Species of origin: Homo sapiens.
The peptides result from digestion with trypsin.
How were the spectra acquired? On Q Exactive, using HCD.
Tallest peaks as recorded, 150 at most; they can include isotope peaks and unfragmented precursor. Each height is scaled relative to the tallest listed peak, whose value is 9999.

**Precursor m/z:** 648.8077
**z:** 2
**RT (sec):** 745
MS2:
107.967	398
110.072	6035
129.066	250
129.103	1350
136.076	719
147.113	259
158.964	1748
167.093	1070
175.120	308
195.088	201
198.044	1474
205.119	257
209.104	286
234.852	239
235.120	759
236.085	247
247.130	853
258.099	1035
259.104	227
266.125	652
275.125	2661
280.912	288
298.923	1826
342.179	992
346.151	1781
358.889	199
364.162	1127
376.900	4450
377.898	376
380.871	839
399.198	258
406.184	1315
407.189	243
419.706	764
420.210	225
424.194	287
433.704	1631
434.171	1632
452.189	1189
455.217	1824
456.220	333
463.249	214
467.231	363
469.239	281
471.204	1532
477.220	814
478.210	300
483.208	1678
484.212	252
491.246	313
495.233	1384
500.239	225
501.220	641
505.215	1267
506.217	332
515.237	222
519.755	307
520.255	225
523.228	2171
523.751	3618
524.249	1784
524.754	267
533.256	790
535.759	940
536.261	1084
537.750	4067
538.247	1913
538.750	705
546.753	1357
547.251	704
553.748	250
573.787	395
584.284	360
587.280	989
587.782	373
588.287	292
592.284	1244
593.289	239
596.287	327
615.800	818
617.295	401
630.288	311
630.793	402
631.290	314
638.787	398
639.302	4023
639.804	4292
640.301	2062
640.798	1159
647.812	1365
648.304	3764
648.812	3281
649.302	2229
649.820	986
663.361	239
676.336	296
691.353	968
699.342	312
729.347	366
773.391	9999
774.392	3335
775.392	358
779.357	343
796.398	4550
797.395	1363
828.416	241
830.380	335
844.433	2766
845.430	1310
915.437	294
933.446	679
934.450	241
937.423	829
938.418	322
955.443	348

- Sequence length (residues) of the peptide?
  Its length is 12 residues.

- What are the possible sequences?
  #1 EPHHPAQTGHVS [0.99]

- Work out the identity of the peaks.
  * 205.12 = y2
* 342.18 = y3
* 399.20 = y4
* 500.24 = y5
* 699.34 = y7
* 796.40 = y8
* 933.45 = y9
* 467.23 = y9++
* 535.76 = y10++
* 584.28 = y11++
* 364.16 = b3
* 501.22 = b4
* 955.44 = b9
* 546.75 = b10++
* 596.29 = b11++
* 915.44 = y9-H2O
* 346.15 = b3-H2O
* 483.21 = b4-H2O
* 779.36 = b7-H2O
* 937.42 = b9-H2O
* 537.75 = b10-H2O++
* 587.28 = b11-H2O++
* 639.80 = precursor-H2O++
* 648.81 = precursor++
* 424.19 = internal QTGH
* 592.28 = internal PAQTGH
* 110.07 = H immonium
* 484.21 = b4-H2O isotope
* 536.26 = y10++ isotope
* 538.25 = b10-H2O++ isotope
* 538.75 = b10-H2O++ 2nd isotope
* 547.25 = b10++ isotope
* 587.78 = b11-H2O++ isotope
* 588.29 = b11-H2O++ 2nd isotope
* 593.29 = internal PAQTGH isotope
* 640.30 = precursor-H2O++ isotope
* 640.80 = precursor-H2O++ 2nd isotope
* 797.40 = y8 isotope
* 934.45 = y9 isotope
* 938.42 = b9-H2O isotope

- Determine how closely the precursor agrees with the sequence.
  Against the calculated m/z of 648.8076, the error is +0.1 ppm.